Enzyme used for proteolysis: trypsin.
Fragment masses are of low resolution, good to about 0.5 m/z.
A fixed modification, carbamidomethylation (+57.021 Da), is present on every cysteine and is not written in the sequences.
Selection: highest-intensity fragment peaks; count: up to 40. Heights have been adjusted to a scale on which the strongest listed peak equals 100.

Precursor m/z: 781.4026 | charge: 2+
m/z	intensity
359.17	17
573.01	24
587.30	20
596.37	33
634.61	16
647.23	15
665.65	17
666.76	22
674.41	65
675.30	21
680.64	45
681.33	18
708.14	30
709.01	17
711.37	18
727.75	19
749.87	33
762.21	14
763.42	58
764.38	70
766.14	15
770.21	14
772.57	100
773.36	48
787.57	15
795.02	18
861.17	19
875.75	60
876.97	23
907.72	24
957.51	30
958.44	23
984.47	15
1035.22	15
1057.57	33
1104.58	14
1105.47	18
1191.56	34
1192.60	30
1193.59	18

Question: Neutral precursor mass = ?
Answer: 1560.791 Da, which is the difference m/z − 1.00728 multiplied by 2.

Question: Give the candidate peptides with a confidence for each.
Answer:
1. TLGVSM[Oxidation]GQGQEVIAR | 99%

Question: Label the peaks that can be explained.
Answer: 359.17 is y3, 587.30 is y5 or b6-H2O, 596.37 is y11++, 674.41 is y13++, 957.51 is y9, 1104.58 is y10 or b11, 1191.56 is y11, 1192.60 is y11 13C

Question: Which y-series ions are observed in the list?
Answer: y3, y9, y11 and y13.

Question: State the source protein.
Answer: Dynein gamma chain, flagellar outer arm (ODA2, Q39575), residues 3916 to 3930 (other genes whose proteins hold it: 1).